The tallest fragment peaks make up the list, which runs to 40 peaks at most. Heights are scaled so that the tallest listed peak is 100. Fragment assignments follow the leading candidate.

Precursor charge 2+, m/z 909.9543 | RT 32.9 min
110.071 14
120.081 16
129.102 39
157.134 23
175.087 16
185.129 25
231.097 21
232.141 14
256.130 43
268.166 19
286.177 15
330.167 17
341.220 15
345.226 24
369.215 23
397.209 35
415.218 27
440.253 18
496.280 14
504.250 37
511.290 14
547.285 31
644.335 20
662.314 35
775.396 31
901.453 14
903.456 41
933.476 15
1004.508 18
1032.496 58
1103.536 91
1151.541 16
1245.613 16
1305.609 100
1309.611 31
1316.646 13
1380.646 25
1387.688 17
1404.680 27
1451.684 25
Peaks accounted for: 232.141 y2 +GR, 345.226 y3 +L, 547.285 y5 +SD, 662.314 y6 +D, 775.396 y7 +L, 903.456 y8 +Q, 1032.496 y9 +E, 1103.536 y10 +A, 1305.609 y11 +W[Oxidation], 1404.680 y12 +V, 185.129 b2 +AL, 286.177 b3 +T, 415.218 b4 +E, 268.166 b3-H2O, 397.209 b4-H2O, 496.280 b5-H2O, 157.134 a2, 231.097 internal TE, 330.167 internal TEV
Shortlist:
1. ALTEVW[Oxidation]AEQLDSDLGR: probable, 90%
PTMs: oxidation on W6
Elemental formula: C78H123N21O29
Calculated monoisotopic mass: 1817.8796 Da
Precursor mass error: +8.0 ppm
Matched intensity: 59%
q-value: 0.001
Measured neutral mass: 1817.894 Da

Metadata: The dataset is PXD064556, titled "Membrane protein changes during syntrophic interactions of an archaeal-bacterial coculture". Species in the dataset: Nitratidesulfovibrio vulgaris str. Hildenborough and Methanococcus maripaludis S2. Recorded for this sample: treatment: monoculture; material: whole cells; medium: CCMA medium, anaerobic, 37 °C; time: stationary phase. The digestion used trypsin. Data were collected with HCD fragmentation on Orbitrap Exploris 480.